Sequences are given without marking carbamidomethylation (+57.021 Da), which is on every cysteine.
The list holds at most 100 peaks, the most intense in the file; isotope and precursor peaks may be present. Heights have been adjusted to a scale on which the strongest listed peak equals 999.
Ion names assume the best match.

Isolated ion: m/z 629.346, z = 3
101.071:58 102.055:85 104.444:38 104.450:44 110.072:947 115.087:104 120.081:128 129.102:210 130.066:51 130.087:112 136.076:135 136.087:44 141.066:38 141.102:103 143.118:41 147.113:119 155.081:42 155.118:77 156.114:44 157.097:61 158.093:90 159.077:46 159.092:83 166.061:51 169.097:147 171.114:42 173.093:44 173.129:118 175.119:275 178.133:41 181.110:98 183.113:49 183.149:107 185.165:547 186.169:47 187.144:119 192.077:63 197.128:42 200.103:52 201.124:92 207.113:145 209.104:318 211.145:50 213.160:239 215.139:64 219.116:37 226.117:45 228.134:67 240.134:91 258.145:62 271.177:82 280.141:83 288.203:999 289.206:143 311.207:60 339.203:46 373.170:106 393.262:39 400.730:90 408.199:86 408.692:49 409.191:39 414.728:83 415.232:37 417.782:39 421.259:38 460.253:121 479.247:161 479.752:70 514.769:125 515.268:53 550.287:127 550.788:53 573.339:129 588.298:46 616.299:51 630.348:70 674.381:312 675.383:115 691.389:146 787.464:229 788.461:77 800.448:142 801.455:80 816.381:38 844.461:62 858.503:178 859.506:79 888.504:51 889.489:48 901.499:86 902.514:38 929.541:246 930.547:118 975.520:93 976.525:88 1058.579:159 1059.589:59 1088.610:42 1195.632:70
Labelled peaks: 175.119 y1+ +R; 288.203 y2+ +L; 460.253 y4+ +GD; 573.339 y5+ +L; 674.381 y6+ +T; 787.464 y7+ +L; 858.503 y8+ +A; 929.541 y9+ +A; 1058.579 y10+ +E; 1195.632 y11+ +H; 213.160 b2+ +LV; 421.259 b4+ +AH; 691.389 b7+ +AQA; 414.728 b8++ +H; 479.247 b9++ +E; 514.769 b10++ +A; 550.287 b11++ +A; 158.093 y1-NH3+; 271.177 y2-NH3+; 185.165 a2+; 393.262 a4+; 143.118 int VA-CO; 171.114 int VA; 181.110 int AH-CO; 187.144 int LT-CO; 197.128 int LT-H2O; 200.103 int AQ; 209.104 int AH; 215.139 int LT; 280.141 int AHA; 408.199 int AHAQ; 101.071 immonium Q; 102.055 immonium E; 110.072 immonium H; 186.169 a2+ M+1; 289.206 y2+ M+1; 415.232 b8++ M+1; 479.752 b9++ M+1; 515.268 b10++ M+1; 550.788 b11++ M+1; 675.383 y6+ M+1; 788.461 y7+ M+1; 859.506 y8+ M+1; 930.547 y9+ M+1; 1059.589 y10+ M+1
Top hit: LVAHAQAHEAALTLGDLR - 99%
Mods: none; Molecular formula: C82H136N26O25; Bond coverage: 12 of 17; From protein: Gamma-glutamyltransferase (L490_4043, A0ABR4RI16); Position in protein: 217-234; Protein's organism: Bordetella bronchiseptica

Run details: Sample source (organism): Bordetella bronchiseptica. Digestion of the proteins employed trypsin. MS used: Q Exactive.